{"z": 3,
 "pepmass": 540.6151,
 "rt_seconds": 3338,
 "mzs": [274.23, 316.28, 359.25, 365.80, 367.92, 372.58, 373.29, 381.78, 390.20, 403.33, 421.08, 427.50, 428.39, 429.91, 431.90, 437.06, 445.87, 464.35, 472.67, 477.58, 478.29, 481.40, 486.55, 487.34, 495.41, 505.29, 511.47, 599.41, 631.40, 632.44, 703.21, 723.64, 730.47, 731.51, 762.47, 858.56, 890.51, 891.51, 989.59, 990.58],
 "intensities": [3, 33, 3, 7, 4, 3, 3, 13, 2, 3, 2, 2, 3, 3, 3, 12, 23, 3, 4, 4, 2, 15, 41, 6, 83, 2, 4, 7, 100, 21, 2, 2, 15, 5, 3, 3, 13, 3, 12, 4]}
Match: RIGGTNYQVPMEVR
Probability correct: 99%
Alternatives: none close
Modifications: none
Chemical formula: C69H114N22O21S
Monoisotopic mass: 1618.8250 Da
Cleavages seen: 6 of 13
Protein: Small ribosomal subunit protein uS7 (rpsG, Q601W7)
Taxon: Mesomycoplasma hyopneumoniae
Precursor neutral mass: 1618.823 Da
Order taken from the database: R1-N6, P10-M11, V13-R14
Annotation: y2 (274.23) | y5²⁺ (316.28) | y6²⁺ (365.80) | b7²⁺ (381.78) | y3 (403.33) | y7²⁺ (429.91) | b8-H2O²⁺ (437.06) | b8²⁺ (445.87) | b9-H2O²⁺ (486.55) | b9²⁺ (495.41) | y8²⁺ (511.47) | b6 (599.41) | y5 (631.40) | y5 isotope (632.44) | y6 (730.47) | y6 isotope (731.51) | b7 (762.47) | y7 (858.56) | b8 (890.51) | b8 isotope (891.51) | b9 (989.59) | b9 isotope (990.58)

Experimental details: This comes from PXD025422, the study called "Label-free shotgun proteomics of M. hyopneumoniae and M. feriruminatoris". Species listed for the study: Mesomycoplasma hyopneumoniae 232 and Mycoplasma feriruminatoris. Sample details: strain: 232; material: cells; medium: Hayflick medium without glucose with 0.5% sodium pyruvate; time: 48 h growth. Proteins were proteolysed with trypsin. Peptides were fragmented with CID and the spectra were recorded on LTQ Orbitrap Velos. Expect fragment mass errors of up to 0.5 m/z.